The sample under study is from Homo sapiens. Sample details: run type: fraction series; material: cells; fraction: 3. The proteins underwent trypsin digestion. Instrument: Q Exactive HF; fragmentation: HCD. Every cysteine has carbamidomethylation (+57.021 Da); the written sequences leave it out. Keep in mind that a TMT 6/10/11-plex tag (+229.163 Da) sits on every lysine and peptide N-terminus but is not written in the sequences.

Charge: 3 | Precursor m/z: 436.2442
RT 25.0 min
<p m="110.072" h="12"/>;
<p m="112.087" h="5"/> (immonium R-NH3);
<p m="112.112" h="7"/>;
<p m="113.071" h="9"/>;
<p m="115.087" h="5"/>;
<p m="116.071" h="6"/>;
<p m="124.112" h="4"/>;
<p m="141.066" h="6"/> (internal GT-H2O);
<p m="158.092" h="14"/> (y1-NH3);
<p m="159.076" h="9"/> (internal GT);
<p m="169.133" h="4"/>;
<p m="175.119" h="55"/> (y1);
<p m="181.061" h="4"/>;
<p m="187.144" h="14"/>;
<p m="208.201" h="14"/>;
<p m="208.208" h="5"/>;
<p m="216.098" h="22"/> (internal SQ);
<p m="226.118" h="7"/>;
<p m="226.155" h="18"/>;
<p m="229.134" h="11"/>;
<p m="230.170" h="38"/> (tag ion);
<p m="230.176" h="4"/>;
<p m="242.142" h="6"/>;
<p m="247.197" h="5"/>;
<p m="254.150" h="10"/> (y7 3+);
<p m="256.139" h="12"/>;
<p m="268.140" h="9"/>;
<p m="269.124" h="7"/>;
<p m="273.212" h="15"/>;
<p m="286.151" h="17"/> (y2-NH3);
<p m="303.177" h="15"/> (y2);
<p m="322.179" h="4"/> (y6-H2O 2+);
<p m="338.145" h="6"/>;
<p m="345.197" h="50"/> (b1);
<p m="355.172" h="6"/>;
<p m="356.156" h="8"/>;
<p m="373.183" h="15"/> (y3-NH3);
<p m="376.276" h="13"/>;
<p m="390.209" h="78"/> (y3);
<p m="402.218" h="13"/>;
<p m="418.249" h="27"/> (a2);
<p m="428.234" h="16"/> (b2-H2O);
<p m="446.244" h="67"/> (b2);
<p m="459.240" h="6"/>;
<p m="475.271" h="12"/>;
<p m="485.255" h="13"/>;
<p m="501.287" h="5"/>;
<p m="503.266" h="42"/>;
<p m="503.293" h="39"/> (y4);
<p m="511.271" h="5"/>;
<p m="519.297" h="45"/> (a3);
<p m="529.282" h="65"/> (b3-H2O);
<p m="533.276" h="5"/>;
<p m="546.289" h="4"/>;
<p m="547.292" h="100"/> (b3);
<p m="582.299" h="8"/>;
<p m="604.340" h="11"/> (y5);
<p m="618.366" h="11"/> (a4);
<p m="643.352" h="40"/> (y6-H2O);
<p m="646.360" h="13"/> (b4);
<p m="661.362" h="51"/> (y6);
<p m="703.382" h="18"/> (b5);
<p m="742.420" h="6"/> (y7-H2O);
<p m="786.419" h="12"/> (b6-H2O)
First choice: DTTVGTLSQR
How sure: near certain, 99%
Other candidates: none found
Molecular formula: C51[13C]4H96N15[15N]O20; Error: +1.3 ppm; From protein: 26S proteasome non-ATPase regulatory subunit 7 (PSMD7, P51665); Protein positions: 181-190; Residues the ladder does not order: none